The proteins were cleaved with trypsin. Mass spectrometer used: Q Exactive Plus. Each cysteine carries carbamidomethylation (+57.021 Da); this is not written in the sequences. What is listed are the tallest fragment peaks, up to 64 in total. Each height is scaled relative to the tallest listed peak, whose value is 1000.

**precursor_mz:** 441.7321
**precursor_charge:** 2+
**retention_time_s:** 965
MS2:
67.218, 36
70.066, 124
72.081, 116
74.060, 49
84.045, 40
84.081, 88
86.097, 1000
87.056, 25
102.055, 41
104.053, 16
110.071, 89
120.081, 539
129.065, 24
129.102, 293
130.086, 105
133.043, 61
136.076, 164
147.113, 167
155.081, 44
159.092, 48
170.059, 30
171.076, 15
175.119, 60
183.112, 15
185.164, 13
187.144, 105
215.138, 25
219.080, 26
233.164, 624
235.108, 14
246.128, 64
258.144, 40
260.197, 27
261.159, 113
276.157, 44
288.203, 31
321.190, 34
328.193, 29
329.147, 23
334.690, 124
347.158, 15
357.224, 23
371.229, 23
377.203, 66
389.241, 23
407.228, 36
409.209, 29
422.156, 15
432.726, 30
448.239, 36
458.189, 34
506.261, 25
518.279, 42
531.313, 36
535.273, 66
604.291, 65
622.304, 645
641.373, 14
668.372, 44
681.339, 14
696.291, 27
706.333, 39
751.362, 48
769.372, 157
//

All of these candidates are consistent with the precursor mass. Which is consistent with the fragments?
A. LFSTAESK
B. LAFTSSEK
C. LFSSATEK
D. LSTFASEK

Answer C: LFSSATEK. Count of matched b and y ions: 5 for A, 3 for B, 9 for C and 3 for D.

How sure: almost certain, 99%
Annotation: 147.113 is y1 +K, 276.157 is y2 +E, 377.203 is y3 +T, 448.239 is y4 +A, 535.273 is y5 +S, 622.304 is y6 +S, 769.372 is y7 +F, 261.159 is b2 +LF, 506.261 is b5 +SSA, 129.102 is y1-H2O, 130.086 is y1-NH3, 258.144 is y2-H2O, 604.291 is y6-H2O, 751.362 is y7-H2O, 233.164 is a2, 432.726 is p-H2O^2, 235.108 is int. FS, 347.158 is int. SSAT, 74.060 is immonium T, 84.045 is immonium E-H2O, 84.081 is immonium K-NH3, 86.097 is immonium L/I, 102.055 is immonium E, 120.081 is immonium F